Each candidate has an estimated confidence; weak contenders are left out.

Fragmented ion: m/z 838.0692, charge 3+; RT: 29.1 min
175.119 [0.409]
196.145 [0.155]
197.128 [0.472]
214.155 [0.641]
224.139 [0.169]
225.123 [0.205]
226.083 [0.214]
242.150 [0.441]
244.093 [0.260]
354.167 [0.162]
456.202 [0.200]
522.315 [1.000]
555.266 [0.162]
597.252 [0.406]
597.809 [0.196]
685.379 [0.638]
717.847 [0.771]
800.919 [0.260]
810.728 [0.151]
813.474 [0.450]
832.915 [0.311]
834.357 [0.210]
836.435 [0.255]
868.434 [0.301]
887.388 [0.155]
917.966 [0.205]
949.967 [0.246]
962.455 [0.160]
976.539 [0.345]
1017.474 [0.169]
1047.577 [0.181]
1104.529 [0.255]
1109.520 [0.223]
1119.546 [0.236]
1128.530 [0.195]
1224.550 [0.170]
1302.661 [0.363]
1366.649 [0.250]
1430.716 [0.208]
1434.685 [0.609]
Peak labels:
175.119 → y1
522.315 → y4
685.379 → y5
813.474 → y6
976.539 → y7
1047.577 → y8
597.809 → y9++
1366.649 → y11
832.915 → y14++
868.434 → y15++
949.967 → y16++
242.150 → b2
1302.661 → y11-CH4SO
1430.716 → y12-CH4SO
800.919 → y14-CH4SO++
836.435 → y15-CH4SO++
917.966 → y16-CH4SO++
224.139 → b2-H2O
225.123 → b2-NH3
354.167 → b3-NH3
597.252 → b5-NH3
887.388 → b8-H2O
1128.530 → b10-H2O
214.155 → a2
226.083 → internal EN-H2O
244.093 → internal EN
Peptide: QLENEYAGIQGDM[+15.9949]AYKYPIHR
Posterior probability: 99%
Close rivals: n/a
PTMs: oxidation on M13; Elemental formula: C111H166N30O35S; Calculated monoisotopic mass: 2511.1853 Da; Precursor mass error: +0.2 ppm; Explained intensity: 68%; Cleavages seen: 12 of 20; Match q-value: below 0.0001; Precursor neutral mass: 2511.186 Da

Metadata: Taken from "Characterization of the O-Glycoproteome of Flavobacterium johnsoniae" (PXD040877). Taxonomy: Flavobacterium johnsoniae UW101. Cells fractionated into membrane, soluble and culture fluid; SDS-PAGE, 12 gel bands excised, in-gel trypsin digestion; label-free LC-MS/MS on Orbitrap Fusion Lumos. Recorded for this sample: strain: UW101; extract: SDS-PAGE gel bands, trypsin digest. The proteins were cleaved with trypsin. The measurements were made on Orbitrap Fusion Lumos.